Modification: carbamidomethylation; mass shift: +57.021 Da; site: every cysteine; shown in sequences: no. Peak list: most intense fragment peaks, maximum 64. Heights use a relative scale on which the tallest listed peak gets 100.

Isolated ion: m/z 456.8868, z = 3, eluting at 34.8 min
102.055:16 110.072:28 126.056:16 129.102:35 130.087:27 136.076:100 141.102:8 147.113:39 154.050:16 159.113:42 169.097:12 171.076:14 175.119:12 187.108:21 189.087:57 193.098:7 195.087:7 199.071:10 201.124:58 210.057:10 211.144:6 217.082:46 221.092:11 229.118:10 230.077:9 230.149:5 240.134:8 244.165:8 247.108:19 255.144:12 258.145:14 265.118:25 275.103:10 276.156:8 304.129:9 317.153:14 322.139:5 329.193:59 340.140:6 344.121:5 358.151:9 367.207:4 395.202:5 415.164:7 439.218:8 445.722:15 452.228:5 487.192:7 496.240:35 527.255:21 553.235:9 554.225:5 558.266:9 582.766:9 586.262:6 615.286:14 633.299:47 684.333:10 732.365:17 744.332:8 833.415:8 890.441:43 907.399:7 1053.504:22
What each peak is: imm(Y) = 136.076 | internal TV = 201.124 | internal SE-CO = 189.087 | y5 = 633.299 | internal SE = 217.082 | y8 = 890.441 | a2 = 159.113 | y1 = 147.113 | y4 = 496.240 | y1-H2O = 129.102 | imm(H) = 110.072 | y1-NH3 = 130.087 | y9 = 1053.504 | b2 = 187.108 | y9++ = 527.255 | y6 = 732.365 | imm(E) = 102.055 | y8++ = 445.722 | y2-H2O = 258.145 | y5++ = 317.153 | y5-H2O = 615.286 | b2-H2O = 169.097 | internal YG = 221.092 | internal SE-H2O = 199.071 | internal HGY = 358.151 | y10-H2O++ = 582.766 | internal YGT-H2O = 304.129 | y3 = 439.218 | y2 = 276.156 | y7 = 833.415 | internal HG = 195.087 | internal YG-CO = 193.098 | internal HGYE = 487.192 | internal YGT = 322.139 | internal GTVH = 395.202
Likeliest peptide: VSEYGTVHGYEK (secure)
Molecular formula: C61H89N15O21; Explained intensity: 72%; Bond coverage: 10 of 11; Source protein: Cathepsin Z-1 (cpz-1, G5EGP8); Species: Caenorhabditis elegans; Order taken from the database: V1-S2

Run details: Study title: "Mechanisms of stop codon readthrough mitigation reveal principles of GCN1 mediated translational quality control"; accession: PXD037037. Species in the dataset: Caenorhabditis elegans and Homo sapiens. Proteins were proteolysed with trypsin. How were the spectra acquired? On Q Exactive HF, using HCD.